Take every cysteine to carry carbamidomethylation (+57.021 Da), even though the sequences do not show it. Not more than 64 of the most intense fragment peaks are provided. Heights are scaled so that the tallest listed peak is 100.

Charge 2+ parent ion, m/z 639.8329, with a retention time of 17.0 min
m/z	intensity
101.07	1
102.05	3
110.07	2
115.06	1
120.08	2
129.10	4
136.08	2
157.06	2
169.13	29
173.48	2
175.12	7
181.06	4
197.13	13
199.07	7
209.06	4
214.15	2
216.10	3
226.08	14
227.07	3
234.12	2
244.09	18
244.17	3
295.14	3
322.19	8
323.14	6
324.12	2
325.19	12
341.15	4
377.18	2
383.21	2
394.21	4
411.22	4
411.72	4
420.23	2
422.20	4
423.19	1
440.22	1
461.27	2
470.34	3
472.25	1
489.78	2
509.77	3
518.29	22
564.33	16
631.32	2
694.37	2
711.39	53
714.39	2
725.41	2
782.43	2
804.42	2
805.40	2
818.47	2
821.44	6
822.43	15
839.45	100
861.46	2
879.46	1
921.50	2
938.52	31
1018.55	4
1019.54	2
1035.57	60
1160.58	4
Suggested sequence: ENPVQFK[GG]FR
Confidence in the match: secure
Modified residues: a diglycine remnant of ubiquitin on K7
Elemental formula: C58H87N17O16
Monoisotopic mass: 1277.6517 Da
Explained intensity: 85%
Backbone bonds with an ion: 7 of 8
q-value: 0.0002
Organism: Mus musculus
Order taken from the database: E1-N2
Identified fragments: Q immonium at 101.07 | a1 at 102.05 | F immonium at 120.08 | PV-28 internal at 169.13 | y1 at 175.12 | PV internal at 197.13 | a2 at 216.10 | b2-18 at 226.08 | b2-17 at 227.07 | b2 at 244.09 | y2 at 322.19 | b3-18 at 323.14 | b3-17 at 324.12 | PVQ internal at 325.19 | b3 at 341.15 | y5-17^2+ at 411.72 | y5^2+ at 420.23 | b4-18 at 422.20 | b4-17 at 423.19 | b4 at 440.22 | PVQF internal at 472.25 | y7-17^2+ at 509.77 | y7^2+ at 518.29 | y3 at 564.33 | precursor-17^2+ at 631.32 | y4 at 711.39 | PVQFK[GG] internal at 714.39 | y5-17 at 822.43 | y5 at 839.45 | PVQFK[GG]F internal at 861.46 | y6-17 at 921.50 | y6 at 938.52 | y7-17 at 1018.55 | y7 at 1035.57

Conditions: Species of origin: Mus musculus. Sample details: material: liver tissue; health: hepatocellular carcinoma. The peptides result from digestion with trypsin. Instrument used: Orbitrap Fusion. Fragmentation used: HCD.